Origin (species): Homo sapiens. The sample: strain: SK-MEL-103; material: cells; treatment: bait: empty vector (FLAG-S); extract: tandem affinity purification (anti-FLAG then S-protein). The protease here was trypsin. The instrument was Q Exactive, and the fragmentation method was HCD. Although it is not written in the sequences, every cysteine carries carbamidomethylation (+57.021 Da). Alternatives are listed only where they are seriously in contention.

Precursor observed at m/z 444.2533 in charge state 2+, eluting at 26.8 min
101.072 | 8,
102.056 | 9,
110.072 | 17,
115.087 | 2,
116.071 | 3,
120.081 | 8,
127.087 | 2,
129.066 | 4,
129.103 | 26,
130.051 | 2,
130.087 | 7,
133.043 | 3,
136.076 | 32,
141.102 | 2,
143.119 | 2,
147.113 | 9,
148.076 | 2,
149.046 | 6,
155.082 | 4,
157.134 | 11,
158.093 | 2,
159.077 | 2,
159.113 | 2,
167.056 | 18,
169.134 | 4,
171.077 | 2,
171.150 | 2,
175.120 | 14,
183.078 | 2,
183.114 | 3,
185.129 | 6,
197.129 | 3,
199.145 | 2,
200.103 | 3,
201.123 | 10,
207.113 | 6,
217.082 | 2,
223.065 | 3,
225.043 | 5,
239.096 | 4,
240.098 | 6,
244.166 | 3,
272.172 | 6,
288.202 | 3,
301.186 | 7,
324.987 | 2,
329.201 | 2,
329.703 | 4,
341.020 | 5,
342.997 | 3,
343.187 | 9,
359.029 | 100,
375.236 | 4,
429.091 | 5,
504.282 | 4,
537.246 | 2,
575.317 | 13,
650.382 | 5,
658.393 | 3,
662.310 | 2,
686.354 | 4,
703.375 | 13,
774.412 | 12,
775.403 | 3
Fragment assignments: 175.12 y1 +R, 288.20 y2 +L, 375.24 y3 +S, 504.28 y4 +E, 575.32 y5 +A, 703.38 y6 +Q, 774.41 y7 +A, 185.13 b2 +IA, 158.09 y1-NH3, 686.35 y6-NH3, 343.19 y6-H2O 2+, 157.13 a2, 101.07 imm. Q, 102.06 imm. E
Putative peptide: IAQAESLR - confident
PTMs: none
Chemical formula: C37H66N12O13
Calculated monoisotopic mass: 886.4872 Da
Mass error: +5.4 ppm
Matched intensity: 24%
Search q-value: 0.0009
Source protein: Small ribosomal subunit protein uS3 (RPS3, P23396)
Location: 99-106
Residues the ladder does not order: none